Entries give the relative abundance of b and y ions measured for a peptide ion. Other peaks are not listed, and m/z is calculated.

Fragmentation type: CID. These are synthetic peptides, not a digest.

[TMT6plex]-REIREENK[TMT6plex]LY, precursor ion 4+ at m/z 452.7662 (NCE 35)
505.2999: 1000 "b8+++"
542.9946: 925 "b9+++"
383.7367: 328 "y4++"
386.2713: 299 "b1"
348.1996: 284 "b6+++"
182.0812: 194 "y1"
647.3718: 179 "y8++"
392.7532: 149 "b4++"
305.1854: 90 "b5+++"
431.9170: 90 "y8+++"
578.8173: 90 "b7++"
262.1712: 75 "b4+++"
295.1652: 75 "y2"
521.7958: 75 "b6++"
711.8931: 75 "y9++"
193.6393: 60 "b1++"
258.1606: 60 "b2++"
652.4232: 45 "y3"
766.4661: 45 "y4"
314.7026: 30 "b3++"
515.3139: 30 "b2"
590.8298: 30 "y7++"
394.2223: 15 "y7+++"
457.2745: 15 "b5++"
895.5087: 15 "y5"

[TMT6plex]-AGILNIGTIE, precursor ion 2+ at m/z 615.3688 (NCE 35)
969.5930: 1000 "b8"
811.5239: 750 "b6"
698.4398: 625 "b5"
261.1445: 375 "y2"
419.2137: 375 "y4"
584.3969: 375 "b4"
868.5453: 250 "b7"
471.3128: 125 "b3"
646.3406: 125 "y6"

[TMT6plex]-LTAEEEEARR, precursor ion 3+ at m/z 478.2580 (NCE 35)
395.1961: 1000 "y6++"
644.3817: 810 "b4"
629.8275: 660 "b9++"
331.2201: 630 "y2"
459.7174: 630 "y7++"
201.6322: 430 "y3++"
515.3391: 420 "b3"
773.4243: 410 "b5"
266.1535: 340 "y4++"
175.1190: 300 "y1"
444.3019: 200 "b2"
902.4669: 160 "b6"
545.7598: 140 "y9++"
402.2572: 120 "y3"
531.2997: 120 "y4"
343.2543: 110 "b1"
1031.5094: 100 "b7"
495.2360: 70 "y8++"
660.3423: 50 "y5"
166.1137: 20 "y2++"
789.3849: 20 "y6"
1102.5465: 20 "b8"

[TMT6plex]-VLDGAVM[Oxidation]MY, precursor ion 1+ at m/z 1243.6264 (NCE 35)
557.3496: 1000 "b3"
784.4766: 920 "b6"
1062.5525: 810 "b8"
685.4082: 540 "b5"
931.5120: 450 "b7"
614.3711: 160 "b4"
442.3227: 100 "b2"
915.3951: 100 "y8"
460.1570: 30 "y3"
802.3110: 20 "y7"
687.2841: 10 "y6"

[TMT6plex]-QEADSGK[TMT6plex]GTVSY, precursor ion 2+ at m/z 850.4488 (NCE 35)
673.3354: 1000 "b4"
1027.5621: 890 "y8"
716.3958: 670 "b10++"
759.9119: 500 "b11++"
666.8616: 480 "b9++"
587.8270: 240 "b7++"
760.3675: 230 "b5"
487.2714: 200 "b2"
817.3889: 200 "b6"
1213.6262: 200 "y10"
1342.6688: 140 "y11"
1142.5891: 120 "y9"
358.2288: 110 "b1"
558.3085: 90 "b3"
940.5301: 90 "y7"
616.3378: 80 "b8++"
883.5087: 30 "y6"
1174.6469: 20 "b7"

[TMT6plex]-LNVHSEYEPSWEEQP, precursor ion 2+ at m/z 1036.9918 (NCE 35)
979.4601: 1000 "b14++"
1201.6051: 340 "b8"
915.4308: 270 "b13++"
850.9095: 140 "b12++"
872.3785: 70 "y7"
1072.5625: 60 "b7"
693.4245: 50 "b4"
909.4991: 40 "b6"
786.3882: 30 "b11++"
1571.7692: 30 "b11"
780.4565: 20 "b5"
1298.6578: 20 "b9"
1385.6898: 20 "b10"
1700.8118: 20 "b12"
1829.8544: 20 "b13"
556.3656: 10 "b3"
601.3062: 10 "b8++"
1001.4211: 10 "y8"

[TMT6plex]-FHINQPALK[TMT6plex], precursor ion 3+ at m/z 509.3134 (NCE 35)
435.2452: 1000 "b5++"
657.4497: 740 "y4"
329.2285: 330 "y4++"
489.3598: 280 "y2"
376.2757: 270 "y1"
371.2159: 240 "b4++"
519.2901: 210 "b7++"
869.4831: 160 "b5"
575.8322: 150 "b8++"
560.3969: 130 "y3"
627.3816: 120 "b3"
741.4245: 110 "b4"
483.7716: 90 "b6++"
377.2386: 80 "b1"
514.2975: 70 "b2"
393.2578: 50 "y5++"
450.2792: 40 "y6++"
314.1944: 20 "b3++"
785.5082: 20 "y5"

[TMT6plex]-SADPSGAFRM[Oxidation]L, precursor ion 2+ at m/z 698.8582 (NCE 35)
503.2663: 1000 "b3"
894.4502: 680 "y8"
559.7932: 40 "b9++"
633.3109: 30 "b10++"
388.2393: 20 "b2"
815.4097: 20 "b7"
317.2022: 10 "b1"
962.4781: 10 "b8"

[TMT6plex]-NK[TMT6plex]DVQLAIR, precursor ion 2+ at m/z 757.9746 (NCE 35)
699.4512: 1000 "y6"
816.4980: 949 "b3"
614.3767: 590 "b7++"
1340.8302: 256 "b8"
578.8582: 205 "b6++"
670.9188: 205 "b8++"
522.3161: 128 "b5++"
701.4710: 128 "b2"
472.3242: 103 "y4"
586.3716: 103 "y8++"
600.3828: 103 "y5"
1227.7461: 103 "b7"
1043.6250: 77 "b5"
1156.7090: 77 "b6"
344.2131: 51 "b1"
915.5664: 51 "b4"
359.2401: 26 "y3"
458.2868: 26 "b4++"
814.4781: 26 "y7"